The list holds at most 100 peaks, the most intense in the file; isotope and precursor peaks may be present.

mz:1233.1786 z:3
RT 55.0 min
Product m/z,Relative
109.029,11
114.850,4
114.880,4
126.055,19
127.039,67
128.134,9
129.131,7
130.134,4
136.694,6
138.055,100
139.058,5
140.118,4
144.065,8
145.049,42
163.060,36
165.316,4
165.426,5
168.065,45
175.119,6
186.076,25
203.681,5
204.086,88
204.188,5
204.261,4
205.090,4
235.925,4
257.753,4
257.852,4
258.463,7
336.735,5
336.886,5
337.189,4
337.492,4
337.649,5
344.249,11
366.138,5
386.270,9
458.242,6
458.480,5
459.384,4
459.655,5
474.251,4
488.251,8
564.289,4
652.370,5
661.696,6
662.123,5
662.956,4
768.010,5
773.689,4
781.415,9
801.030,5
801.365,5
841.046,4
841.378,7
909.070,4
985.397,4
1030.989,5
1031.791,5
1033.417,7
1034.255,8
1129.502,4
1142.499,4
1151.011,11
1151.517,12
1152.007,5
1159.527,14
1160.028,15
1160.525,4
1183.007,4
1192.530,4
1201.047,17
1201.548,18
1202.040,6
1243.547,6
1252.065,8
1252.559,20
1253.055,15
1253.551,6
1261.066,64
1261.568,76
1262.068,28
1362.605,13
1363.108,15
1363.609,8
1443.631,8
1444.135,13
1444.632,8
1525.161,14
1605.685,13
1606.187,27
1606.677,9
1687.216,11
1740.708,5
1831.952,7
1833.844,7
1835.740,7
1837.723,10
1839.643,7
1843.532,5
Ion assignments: tag reporter 128.13 | tag reporter 129.13 | tag reporter 130.13 | HexNAc fragment oxonium 138.06 | HexNAc fragment oxonium 13C 139.06 | HexNAc fragment oxonium 144.07 | HexNAc-2H2O oxonium 168.07 | y1 175.12 | HexNAc-H2O oxonium 186.08 | HexNAc oxonium 204.09 | HexNAc oxonium 13C 205.09 | HexHexNAc oxonium 366.14 | b1 386.27 | b6++ 488.25 | y5 564.29 | b3 652.37 | b4 781.42 | Y1+++ 841.05 | Y1+++ 13C 841.38 | y8 985.40 | Y0++ 1159.53 | Y0++ 13C 1160.03 | Y0++ 13C2 1160.53 | Y1++ 1261.07 | Y1++ 13C 1261.57 | Y1++ 13C2 1262.07 | Y2++ 1362.61 | Y2++ 13C 1363.11 | Y2++ 13C2 1363.61 | Y3++ 1443.63 | Y3++ 13C 1444.14 | Y3++ 13C2 1444.63 | Y5++ 1605.69 | Y5++ 13C 1606.19 | Y5++ 13C2 1606.68
Potential peptides: {"[TMT6plex]-RHEEGHMLN[Glycan:HexNAc2Hex6]C[Carbamidomethyl]TC[Carbamidomethyl]FGQGR with an M+1 precursor": 0.90}
Mods: a TMT 6/10/11-plex tag on the N-terminus, an N-glycan of composition HexNAc2Hex6 on N9, carbamidomethylation on C10 and carbamidomethylation on C12
Calculated mass: 3695.5223 Da
Cleavages seen: 7 of 16
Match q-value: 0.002
Species: Mus musculus
Observed mass: 3696.514 Da (M+1 peak)
Stretches of unproven order: H2-E3, G5-H6, M7-N9, C10-C12, F13-G16

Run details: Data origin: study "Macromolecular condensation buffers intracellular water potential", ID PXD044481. The sample was taken from Mus musculus. Experimental condition: material: primary lung fibroblasts; tmt channels: control, hypoosmotic, hyperosmotic, low temperature, high temperature (duplicates) mixed in one run. Enzymatic digestion was performed using trypsin. Setup: Q Exactive, HCD.